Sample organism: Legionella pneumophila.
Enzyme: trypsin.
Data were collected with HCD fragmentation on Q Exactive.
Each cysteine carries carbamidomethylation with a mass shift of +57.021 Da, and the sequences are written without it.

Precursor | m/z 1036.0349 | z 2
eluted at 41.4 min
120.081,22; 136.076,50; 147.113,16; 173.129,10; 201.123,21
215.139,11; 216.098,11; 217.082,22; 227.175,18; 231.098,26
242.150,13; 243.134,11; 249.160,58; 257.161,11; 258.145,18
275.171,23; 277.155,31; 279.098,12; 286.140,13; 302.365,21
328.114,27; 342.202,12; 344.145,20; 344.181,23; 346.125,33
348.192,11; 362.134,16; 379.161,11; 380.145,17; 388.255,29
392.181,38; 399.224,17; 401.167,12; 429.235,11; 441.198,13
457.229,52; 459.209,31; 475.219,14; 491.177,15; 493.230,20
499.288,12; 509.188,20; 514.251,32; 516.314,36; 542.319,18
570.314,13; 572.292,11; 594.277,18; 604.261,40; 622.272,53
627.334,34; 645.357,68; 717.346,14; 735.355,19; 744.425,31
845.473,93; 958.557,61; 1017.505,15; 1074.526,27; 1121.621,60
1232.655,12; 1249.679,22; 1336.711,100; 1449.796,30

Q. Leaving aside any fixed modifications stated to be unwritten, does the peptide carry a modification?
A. Negative.

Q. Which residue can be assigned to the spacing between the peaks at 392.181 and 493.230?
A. Observed difference: 101.049. Matching residue: threonine (T). Residue mass: 101.048.

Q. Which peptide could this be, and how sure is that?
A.
* LYDTEISQYITVEQLQK | 0.99

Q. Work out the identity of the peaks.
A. 136.076 = Y immonium | 147.113 = y1 | 173.129 = internal-IS-CO | 201.123 = internal-IS | 215.139 = internal-IT | 216.098 = internal-SQ | 217.082 = internal-DT | 231.098 = internal-TE | 242.150 = internal-QL | 243.134 = internal-EI | 249.160 = a2 | 257.161 = y2-H2O | 258.145 = y2-NH3 | 275.171 = y2 | 277.155 = b2 | 279.098 = internal-YD | 328.114 = internal-DTE-H2O | 344.181 = internal-TEI | 346.125 = internal-DTE | 362.134 = internal-YDT-H2O | 379.161 = internal-SQY | 380.145 = internal-YDT | 388.255 = y3 | 392.181 = b3 | 459.209 = internal-DTEI | 475.219 = b4-H2O | 493.230 = b4 | 499.288 = y4-NH3 | 509.188 = internal-YDTE | 516.314 = y4 | 594.277 = a5 | 604.261 = b5-H2O | 622.272 = b5 | 645.357 = y5 | 717.346 = b6-H2O | 735.355 = b6 | 744.425 = y6 | 845.473 = y7 | 958.557 = y8 | 1121.621 = y9 | 1232.655 = y10-NH3 | 1249.679 = y10 | 1336.711 = y11 | 1449.796 = y12

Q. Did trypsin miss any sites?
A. None present.

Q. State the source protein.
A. Polyhydroxyalkanoate biosynthesis repressor PhaR (JBK99_07265, A0A128SU86), residues 13 to 29 (shared; other genes: 4).

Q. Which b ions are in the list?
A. b2, b3, b4, b5 and b6.